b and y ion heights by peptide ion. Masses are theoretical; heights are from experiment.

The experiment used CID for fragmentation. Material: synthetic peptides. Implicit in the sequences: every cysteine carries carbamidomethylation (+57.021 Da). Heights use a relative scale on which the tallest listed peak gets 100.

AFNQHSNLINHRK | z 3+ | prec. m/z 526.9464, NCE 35
219.113, 27 = b2
277.662, 3 = y4^2
303.214, 3 = y2
333.156, 4 = b3
334.204, 5 = y5^2
390.746, 5 = y6^2
400.178, 3 = b7^2
440.273, 16 = y3
447.767, 2 = y7^2
456.720, 11 = b8^2
461.214, 5 = b4
491.283, 24 = y8^2
513.262, 4 = b9^2
554.316, 45 = y4
559.812, 49 = y9^2
570.283, 4 = b10^2
598.273, 6 = b5
623.842, 30 = y10^2
638.813, 4 = b11^2
667.400, 13 = y5
680.863, 100 = y11^2
685.305, 2 = b6
716.863, 14 = b12^2
754.397, 10 = y12^2
780.484, 2 = y6
799.348, 3 = b7
894.527, 1 = y7
912.432, 16 = b8
981.559, 2 = y8
1025.516, 2 = b9

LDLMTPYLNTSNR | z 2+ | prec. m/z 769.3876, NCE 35
342.202, 6 = b3
376.194, 2 = y3
473.243, 4 = b4
477.242, 4 = y4
482.746, 2 = y8^2
533.270, 4 = y9^2
574.291, 19 = b5
591.284, 9 = y5
655.332, 9 = y11^2
704.369, 5 = y6
834.407, 2 = b7
867.432, 2 = y7
947.491, 6 = b8
964.485, 100 = y8
1061.534, 2 = b9
1065.532, 33 = y9
1162.581, 1 = b10
1196.573, 6 = y10

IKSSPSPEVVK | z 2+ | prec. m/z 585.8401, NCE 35
242.186, 30 = b2
300.671, 1 = b6^2
329.218, 21 = b3
421.735, 3 = y8^2
465.251, 11 = y9^2
529.298, 10 = y10^2
571.345, 3 = y5
755.430, 2 = y7
842.462, 52 = y8
929.494, 100 = y9
1024.567, 3 = b10

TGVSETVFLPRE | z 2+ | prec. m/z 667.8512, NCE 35
258.145, 3 = b3
304.162, 2 = y2
345.177, 2 = b4
401.214, 100 = y3
474.219, 6 = b5
514.298, 61 = y4
539.282, 11 = y9^2
575.267, 7 = b6
588.817, 2 = y10^2
594.325, 19 = b11^2
617.327, 1 = y11^2
661.367, 54 = y5
674.336, 3 = b7
760.435, 24 = y6
821.404, 19 = b8
861.483, 30 = y7
934.488, 43 = b9
990.525, 8 = y8
1031.541, 1 = b10
1077.557, 23 = y9

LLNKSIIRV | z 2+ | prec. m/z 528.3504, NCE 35
227.175, 13 = b2
250.681, 16 = y4^2
274.187, 7 = y2
341.218, 11 = b3
358.245, 5 = y6^2
387.271, 12 = y3
415.266, 61 = y7^2
469.313, 100 = b4
471.808, 27 = y8^2
500.355, 25 = y4
556.345, 5 = b5
587.388, 89 = y5
669.429, 3 = b6
715.482, 21 = y6
782.513, 5 = b7
829.525, 34 = y7
938.615, 10 = b8

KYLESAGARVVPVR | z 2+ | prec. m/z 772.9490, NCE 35
274.187, 7 = y2
292.166, 4 = b2
371.240, 44 = y3
375.195, 2 = b7^2
398.761, 1 = y7^2
405.250, 6 = b3
410.714, 2 = b8^2
427.272, 3 = y8^2
462.791, 5 = y9^2
470.309, 18 = y4
488.764, 5 = b9^2
506.307, 100 = y10^2
534.292, 7 = b4
538.298, 3 = b10^2
569.377, 28 = y5
570.828, 8 = y11^2
587.833, 7 = b11^2
621.324, 5 = b5
627.370, 21 = y12^2
636.359, 8 = b12^2
685.893, 12 = b13^2
692.361, 8 = b6
708.902, 40 = y13^2
725.478, 4 = y6
749.383, 12 = b7
796.515, 2 = y7
820.420, 5 = b8
853.537, 8 = y8
924.574, 6 = y9
976.521, 23 = b9
1011.606, 20 = y10
1075.589, 12 = b10
1140.648, 6 = y11
1174.658, 72 = b11
1253.732, 4 = y12
1271.711, 2 = b12
1370.779, 89 = b13

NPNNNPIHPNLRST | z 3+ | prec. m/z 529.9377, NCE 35
212.103, 11 = b2
344.193, 47 = y6^2
412.722, 42 = y7^2
440.189, 5 = b4
451.217, 26 = b8^2
469.264, 11 = y8^2
499.744, 68 = b9^2
517.791, 58 = y9^2
554.232, 11 = b5
574.812, 68 = y10^2
631.834, 100 = y11^2
687.378, 58 = y6
688.855, 84 = y12^2
737.381, 11 = y13^2
764.369, 5 = b7
824.437, 16 = y7

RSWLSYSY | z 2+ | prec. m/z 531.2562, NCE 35
182.081, 53 = y1
244.140, 3 = b2
269.113, 68 = y2
397.203, 2 = b6^2
430.220, 7 = b3
432.177, 46 = y3
440.719, 48 = b7^2
519.209, 27 = y4
543.304, 46 = b4
630.336, 40 = b5
632.293, 6 = y5
793.399, 90 = b6
818.372, 4 = y6
880.431, 100 = b7

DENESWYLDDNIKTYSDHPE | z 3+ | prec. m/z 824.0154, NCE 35
245.077, 10 = b2
359.120, 2 = b3
374.151, 3 = y6^2
382.172, 1 = y3
424.675, 1 = y7^2
488.162, 9 = b4
488.722, 5 = y8^2
545.264, 2 = y9^2
575.194, 5 = b5
584.231, 4 = y5
602.286, 3 = y10^2
659.799, 9 = y11^2
717.313, 24 = y12^2
747.294, 4 = y6
761.274, 10 = b6
773.855, 26 = y13^2
811.852, 2 = b13^2
848.342, 6 = y7
855.386, 92 = y14^2
862.376, 3 = b14^2
924.337, 6 = b7
943.908, 3 = b15^2
948.426, 79 = y15^2
976.437, 4 = y8
987.424, 4 = b16^2
991.942, 100 = y16^2
1037.421, 5 = b8
1044.937, 2 = b17^2
1056.463, 28 = y17^2
1113.467, 58 = b18^2
1152.448, 2 = b9
1161.993, 2 = b19^2
1178.006, 1 = y19^2